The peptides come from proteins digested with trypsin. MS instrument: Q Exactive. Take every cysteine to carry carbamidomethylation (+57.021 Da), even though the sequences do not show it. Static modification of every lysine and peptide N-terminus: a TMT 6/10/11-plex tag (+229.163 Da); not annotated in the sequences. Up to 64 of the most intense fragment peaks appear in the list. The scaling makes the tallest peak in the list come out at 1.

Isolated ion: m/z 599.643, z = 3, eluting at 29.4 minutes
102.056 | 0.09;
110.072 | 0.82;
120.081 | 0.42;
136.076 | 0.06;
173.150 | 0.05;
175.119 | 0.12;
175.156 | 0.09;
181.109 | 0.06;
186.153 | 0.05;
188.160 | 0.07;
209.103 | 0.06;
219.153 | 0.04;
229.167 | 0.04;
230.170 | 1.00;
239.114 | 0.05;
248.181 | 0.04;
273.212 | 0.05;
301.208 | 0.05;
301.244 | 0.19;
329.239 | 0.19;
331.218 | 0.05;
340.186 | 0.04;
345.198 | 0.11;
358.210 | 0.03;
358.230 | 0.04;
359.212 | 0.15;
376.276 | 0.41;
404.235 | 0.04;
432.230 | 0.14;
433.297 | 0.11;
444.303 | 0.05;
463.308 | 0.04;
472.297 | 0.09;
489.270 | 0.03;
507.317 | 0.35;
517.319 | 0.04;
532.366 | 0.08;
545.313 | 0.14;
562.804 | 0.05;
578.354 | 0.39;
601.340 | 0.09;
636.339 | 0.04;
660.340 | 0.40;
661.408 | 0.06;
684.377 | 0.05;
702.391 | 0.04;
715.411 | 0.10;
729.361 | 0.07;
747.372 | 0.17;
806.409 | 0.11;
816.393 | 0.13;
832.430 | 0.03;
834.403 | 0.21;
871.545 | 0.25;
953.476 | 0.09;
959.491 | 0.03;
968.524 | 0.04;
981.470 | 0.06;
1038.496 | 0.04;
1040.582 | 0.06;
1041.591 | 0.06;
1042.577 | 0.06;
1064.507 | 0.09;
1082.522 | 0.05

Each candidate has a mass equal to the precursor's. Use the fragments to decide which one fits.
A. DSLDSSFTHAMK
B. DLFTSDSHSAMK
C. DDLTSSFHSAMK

Pick A, DSLDSSFTHAMK. Count of matched b and y ions: 13 for A, 4 for B and 4 for C.

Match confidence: high, 99%
Annotation:
110.072 imm. H
120.081 imm. F
181.109 HA-CO internal
209.103 HA internal
230.170 whole tag
239.114 TH internal
345.198 b1
358.210 y4++
376.276 y1
404.235 a2
432.230 b2
507.317 y2
517.319 a3
545.313 b3
578.354 y3
660.340 b4
715.411 y4
729.361 b5-H2O
747.372 b5
806.409 a6
816.393 b6-H2O
834.403 b6
953.476 a7
981.470 b7
1064.507 b8-H2O
1082.522 b8